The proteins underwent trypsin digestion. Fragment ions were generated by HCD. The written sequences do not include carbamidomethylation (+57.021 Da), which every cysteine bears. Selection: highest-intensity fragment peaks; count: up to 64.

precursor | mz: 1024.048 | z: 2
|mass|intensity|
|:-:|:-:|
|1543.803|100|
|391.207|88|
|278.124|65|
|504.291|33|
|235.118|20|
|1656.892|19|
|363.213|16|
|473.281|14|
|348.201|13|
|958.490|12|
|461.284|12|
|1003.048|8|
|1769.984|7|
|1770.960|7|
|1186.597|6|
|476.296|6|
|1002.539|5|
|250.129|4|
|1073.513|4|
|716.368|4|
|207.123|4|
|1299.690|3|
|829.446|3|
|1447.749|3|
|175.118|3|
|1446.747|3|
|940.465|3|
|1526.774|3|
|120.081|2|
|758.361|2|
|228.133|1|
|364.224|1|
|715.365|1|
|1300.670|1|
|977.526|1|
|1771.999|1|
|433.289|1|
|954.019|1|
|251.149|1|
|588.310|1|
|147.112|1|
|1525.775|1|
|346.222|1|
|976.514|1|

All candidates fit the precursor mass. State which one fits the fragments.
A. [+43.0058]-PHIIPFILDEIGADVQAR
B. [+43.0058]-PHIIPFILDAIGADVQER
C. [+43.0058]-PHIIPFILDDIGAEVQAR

A.

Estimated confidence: 99%
Assignments: y1 175.118; y4 473.281; y5 588.310; y7 716.368; y8 829.446; y9 958.490; y10 1073.513; y11 1186.597; y12 1299.690; y13 1446.747; y14 1543.803; y15 1656.892; y16 1769.984; y17^2+ 954.019; b2 278.124; b3 391.207; b4 504.291; y13-NH3^2+ 715.365; y14-H2O 1525.775; y14-NH3 1526.774; a2 250.129; a3 363.213; a4 476.296; int. VQ 228.133; int. HI 251.149; int. HIIP 461.284; imm(F) 120.081; y13 isotope 1447.749